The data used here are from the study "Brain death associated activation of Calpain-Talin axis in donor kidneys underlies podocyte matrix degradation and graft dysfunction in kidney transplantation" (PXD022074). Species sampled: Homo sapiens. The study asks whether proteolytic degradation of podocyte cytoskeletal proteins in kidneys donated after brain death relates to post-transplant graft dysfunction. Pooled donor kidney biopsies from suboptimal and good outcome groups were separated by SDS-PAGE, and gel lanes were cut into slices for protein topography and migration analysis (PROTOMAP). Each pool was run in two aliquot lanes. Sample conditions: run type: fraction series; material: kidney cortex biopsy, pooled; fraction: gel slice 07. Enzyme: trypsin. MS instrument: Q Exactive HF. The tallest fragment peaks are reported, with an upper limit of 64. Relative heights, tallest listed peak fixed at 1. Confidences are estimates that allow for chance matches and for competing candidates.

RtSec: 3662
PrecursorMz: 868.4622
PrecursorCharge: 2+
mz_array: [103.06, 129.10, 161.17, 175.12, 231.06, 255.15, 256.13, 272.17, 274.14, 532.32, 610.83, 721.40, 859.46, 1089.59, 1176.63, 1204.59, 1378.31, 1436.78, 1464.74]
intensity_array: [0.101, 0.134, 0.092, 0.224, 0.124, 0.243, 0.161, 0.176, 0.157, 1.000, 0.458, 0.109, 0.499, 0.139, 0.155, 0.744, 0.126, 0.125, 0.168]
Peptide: SSVLENFVGRDFLPR (confidence 90%)
Chemical formula: C78H122N22O23 | Monoisotopic mass: 1734.9053 Da | Mass error: +2.6 ppm | Matched intensity: 78% | Bond coverage: 5 of 14 | Precursor neutral mass: 1734.910 Da | Residues the ladder does not order: S1-V3, L4-E5, N6-D11, F12-L13
Ion assignments: y1 (175.12), y2-NH3 (255.15), b3-H2O (256.13), y2 (272.17), b3 (274.14), y4 (532.32), y10^2 (610.83), precursor-H2O^2 (859.46), b11 (1204.59), b13 (1464.74)